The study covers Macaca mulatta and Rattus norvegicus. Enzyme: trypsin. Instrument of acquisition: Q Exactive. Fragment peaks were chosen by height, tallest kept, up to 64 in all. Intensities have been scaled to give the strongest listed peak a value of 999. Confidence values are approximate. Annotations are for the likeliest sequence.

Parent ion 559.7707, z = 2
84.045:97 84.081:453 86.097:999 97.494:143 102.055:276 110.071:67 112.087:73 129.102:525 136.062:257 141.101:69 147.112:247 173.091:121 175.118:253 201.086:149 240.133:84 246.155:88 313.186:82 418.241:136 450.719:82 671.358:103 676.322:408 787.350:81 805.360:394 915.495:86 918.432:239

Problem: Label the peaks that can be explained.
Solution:
  175.12 y1 +R
  246.16 y2 +A
  418.24 y4 +TA
  676.32 y6 +EE
  805.36 y7 +E
  201.09 b2 +EA
  787.35 y7-H2O
  450.72 y8-H2O^2
  102.06 a1
  173.09 a2
  84.05 imm(E-H2O)
  86.10 imm(L/I)
  112.09 imm(R-NH3)

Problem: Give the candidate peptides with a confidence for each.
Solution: EALEEETAAR
How sure: 0.99
Other candidates: none found

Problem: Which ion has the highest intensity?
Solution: For m/z 86.097, the assignment is imm(L/I): the immonium ion of leucine or isoleucine.